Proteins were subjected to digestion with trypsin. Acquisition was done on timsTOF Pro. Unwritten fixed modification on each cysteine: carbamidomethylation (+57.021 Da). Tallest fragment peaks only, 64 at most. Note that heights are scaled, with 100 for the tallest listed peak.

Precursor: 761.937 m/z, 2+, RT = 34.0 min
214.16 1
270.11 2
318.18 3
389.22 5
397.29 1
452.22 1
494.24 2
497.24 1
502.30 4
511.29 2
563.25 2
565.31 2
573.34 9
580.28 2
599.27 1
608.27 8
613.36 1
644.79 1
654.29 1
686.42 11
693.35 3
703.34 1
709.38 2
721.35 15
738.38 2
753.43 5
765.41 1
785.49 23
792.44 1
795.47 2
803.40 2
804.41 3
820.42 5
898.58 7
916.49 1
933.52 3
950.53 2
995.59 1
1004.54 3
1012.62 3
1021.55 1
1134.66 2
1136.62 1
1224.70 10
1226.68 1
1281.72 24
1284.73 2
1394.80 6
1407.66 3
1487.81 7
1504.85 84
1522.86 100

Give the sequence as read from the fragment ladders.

Precursor at m/z 761.937 and 2+, hence neutral mass 1521.859 Da.

The y ladder begins at 19.018 (water plus a proton) and is read from the C-terminus:
y ion 318.18: +299.16 = tentatively L/I + W, order unknown
y ion 389.22: +71.04 = A
y ion 502.30: +113.08 = L/I
y ion 573.34: +71.04 = A
y ion 686.42: +113.08 = L/I
y ion 785.49: +99.07 = V
y ion 898.58: +113.09 = L/I
y ion 1012.62: +114.04 = N
y ion 1224.70: +212.08 = tentatively D + P, order unknown
y ion 1281.72: +57.02 = G
y ion 1394.80: +113.08 = L/I
How far from the last y ion to MH+? 128.07 = Q

b ions: N-terminus first, starting mass one proton (1.007):
b ion 738.38: +737.37 = a gap, left open
b ion 950.53: +212.15 = tentatively L/I + V, order unknown
b ion 1134.66: +184.13 = tentatively A + L/I, order unknown

Result: QLG(212.08 Da)NLVLALA(299.16 Da), incomplete where a mass is shown. Each L may be isoleucine.

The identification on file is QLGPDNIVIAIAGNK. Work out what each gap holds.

- PD: calculated 212.080, observed 212.08
- GNK: calculated 299.159, observed 299.16
Its calculated mass is 1521.851 Da, and the precursor gives 1521.859.

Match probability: 99%
Fragment assignments: 1522.86 -> parent; 1281.72 -> y13; 785.49 -> y8; 721.35 -> b7-NH3; 686.42 -> y7; 1224.70 -> y12; 573.34 -> y6; 608.27 -> b6-NH3; 898.58 -> y9; 1394.80 -> y14; 820.42 -> b8-NH3; 389.22 -> y4; 753.43 -> parent-NH3 2+; 502.30 -> y5; 1012.62 -> y10; 318.18 -> y3; 1004.54 -> b10-NH3; 950.53 -> b9; 1134.66 -> b11; 738.38 -> b7; 270.11 -> internal-GPD; 995.59 -> y10-NH3; 214.16 -> a2